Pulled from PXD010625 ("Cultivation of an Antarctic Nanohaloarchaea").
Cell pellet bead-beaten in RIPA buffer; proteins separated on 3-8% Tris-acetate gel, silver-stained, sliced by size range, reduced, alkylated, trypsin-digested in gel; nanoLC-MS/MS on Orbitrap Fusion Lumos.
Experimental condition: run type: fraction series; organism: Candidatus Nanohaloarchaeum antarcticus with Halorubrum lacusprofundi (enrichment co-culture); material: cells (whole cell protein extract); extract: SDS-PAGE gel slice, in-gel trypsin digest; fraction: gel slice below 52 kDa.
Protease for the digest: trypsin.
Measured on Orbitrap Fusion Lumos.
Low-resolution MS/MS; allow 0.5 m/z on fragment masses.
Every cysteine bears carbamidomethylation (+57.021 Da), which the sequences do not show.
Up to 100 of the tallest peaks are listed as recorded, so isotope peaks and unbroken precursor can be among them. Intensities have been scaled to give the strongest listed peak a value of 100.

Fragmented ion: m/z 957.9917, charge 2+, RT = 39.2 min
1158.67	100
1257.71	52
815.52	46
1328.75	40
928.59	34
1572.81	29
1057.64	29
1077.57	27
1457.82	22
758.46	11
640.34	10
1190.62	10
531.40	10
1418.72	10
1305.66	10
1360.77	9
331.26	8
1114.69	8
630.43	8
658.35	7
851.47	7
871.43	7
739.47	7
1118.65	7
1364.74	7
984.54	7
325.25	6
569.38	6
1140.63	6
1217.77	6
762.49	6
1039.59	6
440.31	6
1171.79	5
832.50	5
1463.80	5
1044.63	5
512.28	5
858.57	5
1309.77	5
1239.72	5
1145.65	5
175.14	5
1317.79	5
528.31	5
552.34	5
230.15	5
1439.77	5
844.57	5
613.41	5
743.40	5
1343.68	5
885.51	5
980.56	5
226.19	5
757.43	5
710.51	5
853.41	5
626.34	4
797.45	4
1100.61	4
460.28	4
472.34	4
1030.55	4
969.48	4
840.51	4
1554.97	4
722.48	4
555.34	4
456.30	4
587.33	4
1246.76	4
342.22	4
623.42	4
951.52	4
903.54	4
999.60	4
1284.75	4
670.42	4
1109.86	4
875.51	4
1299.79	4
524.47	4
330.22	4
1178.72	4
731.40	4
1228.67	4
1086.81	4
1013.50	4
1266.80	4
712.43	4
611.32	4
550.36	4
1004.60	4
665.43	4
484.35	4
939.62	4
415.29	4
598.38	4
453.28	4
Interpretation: GATLDEAVTEIGQVAEGVR (99%)
Mods: none
Formula: C80H135N23O31
Mass error: -0.3 ppm
Explained intensity: 57%
Bond coverage: 14 of 18
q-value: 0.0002
Stretches of unproven order: G1-T3, Q13-V14, G17-V18
Explained peaks: 175.14 y1; 230.15 b3; 325.25 b4-H2O; 331.26 y3; 440.31 b5-H2O; 460.28 y4; 531.40 y5; 569.38 b6-H2O; 587.33 b6; 613.41 y6-NH3; 640.34 b7-H2O; 658.35 b7; 739.47 b8-H2O; 757.43 b8; 758.46 y7; 797.45 y8-H2O; 815.52 y8; 840.51 b9-H2O; 858.57 b9; 928.59 y9; 969.48 b10-H2O; 1039.59 y10-H2O; 1057.64 y10; 1100.61 b11; 1158.67 y11; 1239.72 y12-H2O; 1257.71 y12; 1328.75 y13; 1439.77 y14-H2O; 1457.82 y14; 1572.81 y15